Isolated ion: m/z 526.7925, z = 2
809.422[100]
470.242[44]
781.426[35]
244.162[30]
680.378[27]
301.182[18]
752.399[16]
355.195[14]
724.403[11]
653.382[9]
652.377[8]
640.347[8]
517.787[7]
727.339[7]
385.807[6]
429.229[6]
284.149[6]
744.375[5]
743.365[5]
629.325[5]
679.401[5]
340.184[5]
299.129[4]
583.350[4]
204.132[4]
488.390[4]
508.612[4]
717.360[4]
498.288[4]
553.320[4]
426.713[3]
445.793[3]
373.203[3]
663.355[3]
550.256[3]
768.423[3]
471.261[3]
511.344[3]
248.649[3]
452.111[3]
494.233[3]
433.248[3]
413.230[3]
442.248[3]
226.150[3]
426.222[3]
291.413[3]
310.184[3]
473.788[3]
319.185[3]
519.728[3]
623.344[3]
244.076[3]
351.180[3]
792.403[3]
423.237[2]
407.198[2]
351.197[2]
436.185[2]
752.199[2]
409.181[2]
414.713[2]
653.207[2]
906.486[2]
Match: [+57.0215]-ARGQPLEPK
Probability correct: 0.60
Alternatives: none of these [0.40]
Neutral mass: 1051.570 Da
Peak annotations: y(2) (244.162), y(3) (373.203), y(5) (583.350), y(7) (768.423), b(4) (470.242), b(5) 2+ (284.149), b(6) (680.378), b(7) (809.422), b(8) (906.486), y(3)-H2O (355.195), b(6)-NH3 (663.355), b(7)-NH3 (792.403), a(4) (442.248), a(7) (781.426), precursor-H2O 2+ (517.787), int PLE (340.184)

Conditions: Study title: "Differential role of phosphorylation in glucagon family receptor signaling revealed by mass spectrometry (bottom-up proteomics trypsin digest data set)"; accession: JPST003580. Sample source (organism): Homo sapiens. Sample conditions: strain: FreeStyle 293-F; material: cells; treatment: vehicle (DMSO); time: 10 min. Protein digestion was performed with trypsin.